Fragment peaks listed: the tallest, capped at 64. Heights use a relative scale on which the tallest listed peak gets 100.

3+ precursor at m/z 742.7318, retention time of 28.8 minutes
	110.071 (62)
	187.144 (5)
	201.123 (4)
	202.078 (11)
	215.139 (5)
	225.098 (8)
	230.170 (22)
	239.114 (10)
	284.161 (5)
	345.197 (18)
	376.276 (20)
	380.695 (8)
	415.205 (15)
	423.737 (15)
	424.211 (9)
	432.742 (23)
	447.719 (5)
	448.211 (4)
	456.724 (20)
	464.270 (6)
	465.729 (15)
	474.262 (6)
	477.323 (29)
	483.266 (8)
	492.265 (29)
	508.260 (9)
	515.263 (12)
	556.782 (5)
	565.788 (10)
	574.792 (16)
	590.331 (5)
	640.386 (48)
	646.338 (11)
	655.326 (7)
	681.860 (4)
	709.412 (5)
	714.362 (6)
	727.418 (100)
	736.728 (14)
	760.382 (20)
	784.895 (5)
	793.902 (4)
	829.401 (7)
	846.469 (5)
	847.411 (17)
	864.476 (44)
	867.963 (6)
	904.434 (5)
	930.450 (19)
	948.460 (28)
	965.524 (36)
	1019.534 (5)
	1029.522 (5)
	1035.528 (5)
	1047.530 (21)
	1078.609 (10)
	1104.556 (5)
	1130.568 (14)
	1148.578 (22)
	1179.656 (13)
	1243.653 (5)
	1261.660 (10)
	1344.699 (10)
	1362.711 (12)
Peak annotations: y1 at 376.276 | y2 at 477.323 | y3 at 640.386 | y4 at 727.418 | y5 at 864.476 | y5^2+ at 432.742 | y6 at 965.524 | y6^2+ at 483.266 | y7 at 1078.609 | y8 at 1179.656 | y8^2+ at 590.331 | y14^2+ at 867.963 | b1 at 345.197 | b2 at 492.265 | b4 at 646.338 | b5 at 760.382 | b6 at 847.411 | b7 at 948.460 | b8 at 1047.530 | b9 at 1148.578 | b10 at 1261.660 | b11 at 1362.711 | b13^2+ at 793.902 | y4-H2O at 709.412 | y5-H2O at 846.469 | y5-H2O^2+ at 423.737 | b6-H2O at 829.401 | b7-H2O at 930.450 | b8-H2O at 1029.522 | b9-H2O at 1130.568 | b10-H2O at 1243.653 | b11-H2O at 1344.699 | b13-H2O^2+ at 784.895 | a2 at 464.270 | a8 at 1019.534 | precursor-H2O^3+ at 736.728 | int TL-CO at 187.144 | int TV at 201.123 | int TL at 215.139 | int HS at 225.098 | int TH at 239.114 | Imm-H at 110.071 | tag ion at 230.170
Possible identities:
1) (+229.16)-DFPGNSTVTLTHSYTK(+229.16) (very high)
Modifications: a TMT 6/10/11-plex tag on the N-terminus and a TMT 6/10/11-plex tag on K16
Precursor error: +0.1 ppm
Intensity explained: 81%
Order taken from the database: P3-G4

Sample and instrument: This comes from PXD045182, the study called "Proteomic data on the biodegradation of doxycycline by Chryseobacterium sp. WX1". Taxonomy: Chryseobacterium sp. P567. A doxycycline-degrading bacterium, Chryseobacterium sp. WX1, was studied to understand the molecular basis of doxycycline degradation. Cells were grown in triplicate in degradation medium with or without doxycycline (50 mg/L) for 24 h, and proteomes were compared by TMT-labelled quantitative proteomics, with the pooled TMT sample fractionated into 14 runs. The sample: strain: WX1; material: cells; time: 24 h; medium: doxycycline degradation medium. Protease for the digest: trypsin. For these measurements the instrument was Orbitrap Exploris 480 and fragmentation was done by HCD.